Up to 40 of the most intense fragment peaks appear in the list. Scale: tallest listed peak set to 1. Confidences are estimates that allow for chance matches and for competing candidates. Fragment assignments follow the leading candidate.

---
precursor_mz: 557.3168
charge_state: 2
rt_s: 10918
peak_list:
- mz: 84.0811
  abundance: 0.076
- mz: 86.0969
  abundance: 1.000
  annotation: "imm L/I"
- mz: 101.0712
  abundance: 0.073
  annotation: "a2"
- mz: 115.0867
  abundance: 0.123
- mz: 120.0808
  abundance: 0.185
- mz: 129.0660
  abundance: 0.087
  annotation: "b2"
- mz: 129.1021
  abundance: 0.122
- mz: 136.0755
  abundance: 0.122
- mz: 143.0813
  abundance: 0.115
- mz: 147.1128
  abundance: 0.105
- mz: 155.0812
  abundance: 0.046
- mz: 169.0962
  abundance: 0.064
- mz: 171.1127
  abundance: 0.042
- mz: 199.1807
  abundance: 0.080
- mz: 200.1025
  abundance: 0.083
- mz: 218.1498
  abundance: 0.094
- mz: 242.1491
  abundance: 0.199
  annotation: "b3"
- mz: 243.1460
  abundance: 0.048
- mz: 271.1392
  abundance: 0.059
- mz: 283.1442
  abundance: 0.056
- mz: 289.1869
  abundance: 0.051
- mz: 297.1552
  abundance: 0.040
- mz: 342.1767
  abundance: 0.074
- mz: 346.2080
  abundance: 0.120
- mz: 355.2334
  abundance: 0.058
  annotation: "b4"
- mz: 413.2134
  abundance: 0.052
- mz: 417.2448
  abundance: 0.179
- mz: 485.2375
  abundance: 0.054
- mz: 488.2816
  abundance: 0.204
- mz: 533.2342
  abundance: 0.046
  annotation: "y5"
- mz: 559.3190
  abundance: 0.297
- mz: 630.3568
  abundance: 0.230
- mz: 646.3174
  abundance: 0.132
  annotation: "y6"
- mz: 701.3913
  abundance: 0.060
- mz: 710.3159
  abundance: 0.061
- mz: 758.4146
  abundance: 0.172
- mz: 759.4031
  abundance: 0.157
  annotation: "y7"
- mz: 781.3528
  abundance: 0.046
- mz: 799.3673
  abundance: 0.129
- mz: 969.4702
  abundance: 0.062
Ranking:
1. GALIIIEGGDR (0.99)
Modified residues: none; Molecular formula: C48H84N14O16; Error: +0.1 ppm; Explained intensity: 35%; Source protein: Thymidylate kinase (TRIADDRAFT_32784, B3SBN8); Measured neutral mass: 1112.619 Da; Stretches of unproven order: G1-A2, E7-R11
Probably co-isolated: APMPETTALGAAAAAGAAK, 3+, precursor 557.29. Ions: y1 147.1128, b2 169.0962, y2 218.1498, y3 289.1869, y4 346.2080, y5 417.2448, y6 488.2816, y7 559.3190, y8 630.3568, y9 701.3913, y10 758.4146, b8 799.3673, b10 969.4702

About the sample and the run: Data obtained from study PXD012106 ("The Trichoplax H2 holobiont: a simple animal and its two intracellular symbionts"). Sample organism: Trichoplax sp. H2. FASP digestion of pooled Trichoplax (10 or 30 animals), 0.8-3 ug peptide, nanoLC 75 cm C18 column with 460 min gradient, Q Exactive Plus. Experimental condition: material: whole animals. Proteins were digested with trypsin. How were the ions fragmented? By HCD.